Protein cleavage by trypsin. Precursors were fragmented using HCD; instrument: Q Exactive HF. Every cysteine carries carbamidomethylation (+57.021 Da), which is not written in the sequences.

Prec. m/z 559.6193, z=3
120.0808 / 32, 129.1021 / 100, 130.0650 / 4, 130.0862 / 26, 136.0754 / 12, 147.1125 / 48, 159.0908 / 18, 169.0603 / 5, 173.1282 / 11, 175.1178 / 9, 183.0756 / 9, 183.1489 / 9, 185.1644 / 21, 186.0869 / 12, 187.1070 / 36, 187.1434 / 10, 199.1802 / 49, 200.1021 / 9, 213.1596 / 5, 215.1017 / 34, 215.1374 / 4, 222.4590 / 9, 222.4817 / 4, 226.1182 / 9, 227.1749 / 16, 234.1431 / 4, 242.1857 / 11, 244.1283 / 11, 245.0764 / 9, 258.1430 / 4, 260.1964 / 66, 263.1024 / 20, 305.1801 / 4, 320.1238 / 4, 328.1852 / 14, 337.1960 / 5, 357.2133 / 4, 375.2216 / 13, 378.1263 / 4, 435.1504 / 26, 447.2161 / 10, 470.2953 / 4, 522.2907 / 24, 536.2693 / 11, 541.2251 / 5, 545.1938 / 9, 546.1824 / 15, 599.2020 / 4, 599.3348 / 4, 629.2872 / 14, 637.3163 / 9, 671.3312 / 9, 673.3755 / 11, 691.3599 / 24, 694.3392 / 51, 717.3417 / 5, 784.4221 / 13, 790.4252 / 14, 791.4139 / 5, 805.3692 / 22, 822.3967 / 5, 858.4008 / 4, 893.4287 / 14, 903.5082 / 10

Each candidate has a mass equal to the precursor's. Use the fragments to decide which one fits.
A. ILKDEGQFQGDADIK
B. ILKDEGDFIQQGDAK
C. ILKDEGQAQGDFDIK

Best fit: C
Counting the matched b and y ions gives 9 for A, 4 for B and 13 for C.

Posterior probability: 0.99
Peak assignments:
Imm-F	120.0808
y1-H2O	129.1021
y1-NH3	130.0862
y1	147.1125
int GQ	186.0869
a2	199.1802
int QA	200.1021
b2	227.1749
y2-H2O	242.1857
int KD	244.1283
int DE	245.0764
y2	260.1964
int DF	263.1024
int GDF	320.1238
y3-H2O	357.2133
y3	375.2216
int DFD	378.1263
int GDFD	435.1504
y8^2+	447.2161
b4	470.2953
y4	522.2907
b5	599.3348
y5	637.3163
y6	694.3392
b7	784.4221
y7-NH3	805.3692
y7	822.3967
y8	893.4287